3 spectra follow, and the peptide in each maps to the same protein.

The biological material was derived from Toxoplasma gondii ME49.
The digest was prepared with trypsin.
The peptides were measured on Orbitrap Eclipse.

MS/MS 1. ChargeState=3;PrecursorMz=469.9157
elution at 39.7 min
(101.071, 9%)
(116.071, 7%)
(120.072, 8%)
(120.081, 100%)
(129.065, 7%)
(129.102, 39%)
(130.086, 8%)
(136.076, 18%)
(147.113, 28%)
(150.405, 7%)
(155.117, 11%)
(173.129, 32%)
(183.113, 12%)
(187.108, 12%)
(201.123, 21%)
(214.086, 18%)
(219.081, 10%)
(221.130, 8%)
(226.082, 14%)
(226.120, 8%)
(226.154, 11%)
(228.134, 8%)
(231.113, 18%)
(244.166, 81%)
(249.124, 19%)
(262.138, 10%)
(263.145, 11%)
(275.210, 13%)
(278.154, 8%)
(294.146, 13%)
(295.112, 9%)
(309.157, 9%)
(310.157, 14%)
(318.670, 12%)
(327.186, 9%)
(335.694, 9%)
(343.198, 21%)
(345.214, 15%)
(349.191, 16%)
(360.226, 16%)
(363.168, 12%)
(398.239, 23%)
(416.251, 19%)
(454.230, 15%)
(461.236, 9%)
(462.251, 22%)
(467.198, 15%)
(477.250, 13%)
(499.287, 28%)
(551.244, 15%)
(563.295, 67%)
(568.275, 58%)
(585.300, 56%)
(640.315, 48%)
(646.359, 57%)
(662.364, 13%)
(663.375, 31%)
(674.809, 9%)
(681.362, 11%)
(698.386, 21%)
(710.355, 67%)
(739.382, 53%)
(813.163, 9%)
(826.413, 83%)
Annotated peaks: 147.113 = y_1, 244.166 = y_2, 345.214 = y_3, 416.251 = y_4, 710.355 = y_6, 343.198 = b_3, 585.300 = b_5, 698.386 = b_6, 129.102 = y_1-H2O, 130.086 = y_1-NH3, 226.154 = y_2-H2O, 398.239 = y_4-H2O, 499.287 = y_5-CH4SO, 646.359 = y_6-CH4SO, 226.120 = b_2-H2O, 454.230 = b_4-NH3, 568.275 = b_5-NH3, 681.362 = b_6-NH3, 219.081 = internal-M(ox)A, 228.134 = internal-VQ, 295.112 = internal-FM(ox), 467.198 = internal-FM(ox)AT, 101.071 = immonium Q, 120.081 = immonium F
What it could be:
1. KDVQNIFM(ox)ATPK | 0.99

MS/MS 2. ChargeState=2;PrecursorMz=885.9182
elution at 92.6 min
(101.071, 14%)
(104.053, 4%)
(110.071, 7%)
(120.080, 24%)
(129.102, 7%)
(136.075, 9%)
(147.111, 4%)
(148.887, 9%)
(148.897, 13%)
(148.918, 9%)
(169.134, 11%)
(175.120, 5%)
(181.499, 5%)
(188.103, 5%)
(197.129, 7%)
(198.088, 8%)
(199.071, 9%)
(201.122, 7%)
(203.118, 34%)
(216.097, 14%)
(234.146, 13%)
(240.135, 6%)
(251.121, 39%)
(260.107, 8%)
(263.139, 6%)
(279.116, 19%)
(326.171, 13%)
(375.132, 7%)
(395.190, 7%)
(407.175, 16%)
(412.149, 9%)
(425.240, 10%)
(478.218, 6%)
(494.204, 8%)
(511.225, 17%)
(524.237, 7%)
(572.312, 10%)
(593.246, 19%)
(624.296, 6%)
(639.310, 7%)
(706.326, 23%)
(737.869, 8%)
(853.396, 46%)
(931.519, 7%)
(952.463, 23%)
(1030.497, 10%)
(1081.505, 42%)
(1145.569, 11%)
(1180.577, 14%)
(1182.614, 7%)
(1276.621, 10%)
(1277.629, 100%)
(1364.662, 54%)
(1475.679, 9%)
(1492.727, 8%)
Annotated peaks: 147.111 = y_1, 234.146 = y_2, 478.218 = y_4, 593.246 = y_5, 706.326 = y_6, 853.396 = y_7, 952.463 = y_8, 1081.505 = y_9, 1180.577 = y_10, 1277.629 = y_11, 639.310 = y_11^2+, 1364.662 = y_12, 1492.727 = y_13, 279.116 = b_2, 407.175 = b_3, 494.204 = b_4, 129.102 = y_1-H2O, 1475.679 = y_13-NH3, 251.121 = a_2, 169.134 = internal-PV-CO, 188.103 = internal-QS-CO, 197.129 = internal-PV, 198.088 = internal-QS-H2O, 216.097 = internal-QS, 260.107 = internal-MQ, 326.171 = internal-PVE, 425.240 = internal-PVEV, 572.312 = internal-PVEVF, 101.071 = immonium Q, 104.053 = immonium M, 120.080 = immonium F
What it could be:
1. FMQSPVEVFIDDESK | 0.99

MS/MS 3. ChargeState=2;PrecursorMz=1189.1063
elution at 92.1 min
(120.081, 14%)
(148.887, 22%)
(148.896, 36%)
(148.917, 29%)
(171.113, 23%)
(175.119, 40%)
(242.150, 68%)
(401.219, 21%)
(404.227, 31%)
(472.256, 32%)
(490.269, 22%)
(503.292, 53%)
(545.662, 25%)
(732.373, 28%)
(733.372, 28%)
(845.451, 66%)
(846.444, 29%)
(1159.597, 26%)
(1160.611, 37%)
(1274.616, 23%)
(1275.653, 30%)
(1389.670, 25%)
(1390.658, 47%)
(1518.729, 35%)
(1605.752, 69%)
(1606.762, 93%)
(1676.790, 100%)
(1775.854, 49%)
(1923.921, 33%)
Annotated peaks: 175.119 = y_1, 404.227 = y_3, 503.292 = y_4, 732.373 = y_6, 845.451 = y_7, 1159.597 = y_10, 1274.616 = y_11, 1389.670 = y_12, 1160.611 = y_21^2+, 171.113 = b_2, 242.150 = b_3, 120.081 = immonium F
What it could be:
1. GLAITFVASQDDTNVLNDVQTR | 0.99

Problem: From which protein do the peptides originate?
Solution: RNA helicase (DDX39, A0A125YNR2).

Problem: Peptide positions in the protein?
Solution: KDVQNIFMATPK (217-228), FMQSPVEVFIDDESK (250-264), GLAITFVASQDDTNVLNDVQTR (393-414).

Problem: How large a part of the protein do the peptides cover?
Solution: Coverage = 49/434 residues = 11%.